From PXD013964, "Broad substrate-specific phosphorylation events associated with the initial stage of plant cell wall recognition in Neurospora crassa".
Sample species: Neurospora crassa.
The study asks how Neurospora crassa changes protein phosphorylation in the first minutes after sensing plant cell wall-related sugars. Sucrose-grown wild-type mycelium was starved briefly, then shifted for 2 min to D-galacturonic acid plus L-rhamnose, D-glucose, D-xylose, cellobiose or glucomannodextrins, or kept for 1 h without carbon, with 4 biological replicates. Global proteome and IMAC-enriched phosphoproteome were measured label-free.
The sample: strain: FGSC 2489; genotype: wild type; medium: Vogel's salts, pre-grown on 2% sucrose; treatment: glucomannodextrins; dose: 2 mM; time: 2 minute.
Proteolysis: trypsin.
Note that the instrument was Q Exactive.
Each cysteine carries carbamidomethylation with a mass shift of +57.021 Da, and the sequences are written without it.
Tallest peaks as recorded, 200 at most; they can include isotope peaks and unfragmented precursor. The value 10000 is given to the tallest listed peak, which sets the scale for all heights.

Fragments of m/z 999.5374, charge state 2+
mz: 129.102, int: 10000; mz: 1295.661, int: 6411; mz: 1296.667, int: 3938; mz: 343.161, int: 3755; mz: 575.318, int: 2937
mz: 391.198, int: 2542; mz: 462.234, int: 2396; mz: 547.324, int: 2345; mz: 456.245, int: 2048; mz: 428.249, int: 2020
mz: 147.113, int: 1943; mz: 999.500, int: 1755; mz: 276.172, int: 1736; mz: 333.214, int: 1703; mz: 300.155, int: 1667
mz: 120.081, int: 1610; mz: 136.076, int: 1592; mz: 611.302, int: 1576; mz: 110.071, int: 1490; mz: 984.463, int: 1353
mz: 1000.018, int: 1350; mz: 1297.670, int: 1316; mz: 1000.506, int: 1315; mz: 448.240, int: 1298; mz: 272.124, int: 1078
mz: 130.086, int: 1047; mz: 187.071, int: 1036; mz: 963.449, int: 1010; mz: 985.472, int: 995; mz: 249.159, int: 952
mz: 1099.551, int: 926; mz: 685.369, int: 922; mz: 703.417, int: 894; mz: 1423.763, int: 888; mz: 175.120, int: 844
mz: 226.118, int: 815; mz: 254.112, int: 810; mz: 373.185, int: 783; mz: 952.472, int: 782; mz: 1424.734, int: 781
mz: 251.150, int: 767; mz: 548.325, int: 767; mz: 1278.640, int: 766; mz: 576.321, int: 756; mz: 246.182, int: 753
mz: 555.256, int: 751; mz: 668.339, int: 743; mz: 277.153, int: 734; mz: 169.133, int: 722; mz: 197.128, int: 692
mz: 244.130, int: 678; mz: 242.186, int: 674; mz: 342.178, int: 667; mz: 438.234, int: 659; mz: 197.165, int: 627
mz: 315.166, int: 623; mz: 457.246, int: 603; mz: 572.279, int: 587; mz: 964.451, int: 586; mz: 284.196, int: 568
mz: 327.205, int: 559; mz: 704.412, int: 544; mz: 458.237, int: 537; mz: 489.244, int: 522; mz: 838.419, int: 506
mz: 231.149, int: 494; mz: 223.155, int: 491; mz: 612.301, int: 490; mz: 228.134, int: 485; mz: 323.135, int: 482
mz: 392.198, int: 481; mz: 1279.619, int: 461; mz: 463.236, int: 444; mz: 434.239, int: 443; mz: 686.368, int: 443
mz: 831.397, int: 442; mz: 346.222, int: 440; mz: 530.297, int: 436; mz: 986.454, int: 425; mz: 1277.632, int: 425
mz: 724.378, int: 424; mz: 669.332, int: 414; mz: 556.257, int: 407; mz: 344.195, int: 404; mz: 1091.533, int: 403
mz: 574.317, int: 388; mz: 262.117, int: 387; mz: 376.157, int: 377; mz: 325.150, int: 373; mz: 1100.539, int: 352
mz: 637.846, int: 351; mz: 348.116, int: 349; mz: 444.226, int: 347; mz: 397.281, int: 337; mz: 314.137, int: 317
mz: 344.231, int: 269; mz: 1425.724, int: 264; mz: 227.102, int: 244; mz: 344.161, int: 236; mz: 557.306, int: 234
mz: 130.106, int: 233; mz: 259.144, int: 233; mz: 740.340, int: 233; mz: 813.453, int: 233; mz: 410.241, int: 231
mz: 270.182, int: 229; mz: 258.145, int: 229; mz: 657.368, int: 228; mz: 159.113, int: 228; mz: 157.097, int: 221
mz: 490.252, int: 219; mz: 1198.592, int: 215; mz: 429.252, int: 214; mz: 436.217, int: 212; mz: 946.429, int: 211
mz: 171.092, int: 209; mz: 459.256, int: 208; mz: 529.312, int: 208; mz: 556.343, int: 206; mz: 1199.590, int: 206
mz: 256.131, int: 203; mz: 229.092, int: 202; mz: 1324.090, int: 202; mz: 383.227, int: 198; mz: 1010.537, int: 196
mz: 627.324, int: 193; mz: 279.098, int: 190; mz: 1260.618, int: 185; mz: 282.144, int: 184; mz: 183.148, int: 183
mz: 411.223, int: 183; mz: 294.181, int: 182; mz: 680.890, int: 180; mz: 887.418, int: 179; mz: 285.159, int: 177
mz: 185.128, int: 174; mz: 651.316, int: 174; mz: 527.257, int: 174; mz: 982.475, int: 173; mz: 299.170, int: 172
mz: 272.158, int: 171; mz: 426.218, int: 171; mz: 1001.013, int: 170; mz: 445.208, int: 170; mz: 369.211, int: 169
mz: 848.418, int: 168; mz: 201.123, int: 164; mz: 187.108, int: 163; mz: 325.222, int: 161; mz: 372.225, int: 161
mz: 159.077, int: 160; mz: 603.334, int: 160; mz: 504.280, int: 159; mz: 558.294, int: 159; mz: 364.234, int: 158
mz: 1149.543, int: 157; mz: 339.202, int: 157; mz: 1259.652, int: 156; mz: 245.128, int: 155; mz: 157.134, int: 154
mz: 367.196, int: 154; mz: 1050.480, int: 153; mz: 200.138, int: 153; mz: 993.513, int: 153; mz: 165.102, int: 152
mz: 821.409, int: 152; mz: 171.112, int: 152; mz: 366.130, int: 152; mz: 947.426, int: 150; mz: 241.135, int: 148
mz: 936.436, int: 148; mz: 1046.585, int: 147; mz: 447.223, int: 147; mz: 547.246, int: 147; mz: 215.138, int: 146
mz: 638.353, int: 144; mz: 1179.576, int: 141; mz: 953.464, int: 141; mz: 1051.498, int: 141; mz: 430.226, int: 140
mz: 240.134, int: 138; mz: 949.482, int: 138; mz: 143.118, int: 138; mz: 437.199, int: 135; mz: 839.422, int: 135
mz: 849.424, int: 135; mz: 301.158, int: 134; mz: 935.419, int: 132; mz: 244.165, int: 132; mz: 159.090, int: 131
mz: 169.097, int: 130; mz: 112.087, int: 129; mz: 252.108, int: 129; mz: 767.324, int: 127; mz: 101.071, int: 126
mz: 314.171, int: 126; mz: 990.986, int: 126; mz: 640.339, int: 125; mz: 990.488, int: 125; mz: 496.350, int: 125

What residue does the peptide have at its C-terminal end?
Lysine (K)

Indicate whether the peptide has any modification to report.
No reportable modification.

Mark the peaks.
y1 (147.113), y2 (246.182), y3 (333.214), y4 (448.240), y5 (611.302), y6 (724.378), y7 (838.419), y8 (952.472), y9 (1099.551), y10 (1198.592), y11 (1295.661), y12 (1423.763), b2 (276.172), b3 (391.198), b4 (462.234), b5 (575.318), b6 (703.417), b9 (1046.585), b11^2 (637.846), y1-18 (129.102), y1-17 (130.086), y4-18 (430.226), y7-17 (821.409), y11-18 (1277.632), y11-17 (1278.640), b2-17 (259.144), b3-18 (373.185), b4-18 (444.226), b4-17 (445.208), b5-18 (557.306), b5-17 (558.294), a4 (434.239), a5 (547.324), int DAL (300.155), int KDA (315.166), int KPV (325.222), int NNL (342.178), int PVF (344.195), int YDS-18 (348.116), int YDS (366.130), int KDAL (428.249), int PVFN (458.237), int FNNL (489.244), int PVFNN (572.279), int PVFNNL (685.369), immonium F (120.081), immonium Y (136.076), y1-18 M+1 (130.106), int DAL M+1 (301.158), b3 M+1 (392.198), int KDAL M+1 (429.252), b4 M+1 (463.236), int FNNL M+1 (490.252), a5 M+1 (548.325), b5 M+1 (576.321), y5 M+1 (612.301), b11^2 M+1 (638.353), int PVFNNL M+1 (686.368), y7 M+1 (839.422), y10 M+1 (1199.590), y11 M+1 (1296.667), y11 M+2 (1297.670)

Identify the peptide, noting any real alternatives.
FKDALKPVFNNLYDSVK
Posterior probability: 99%

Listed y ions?
y1, y2, y3, y4, y5, y6, y7, y8, y9, y10, y11 and y12.

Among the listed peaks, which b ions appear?
b2, b3, b4, b5, b6, b9 and b11.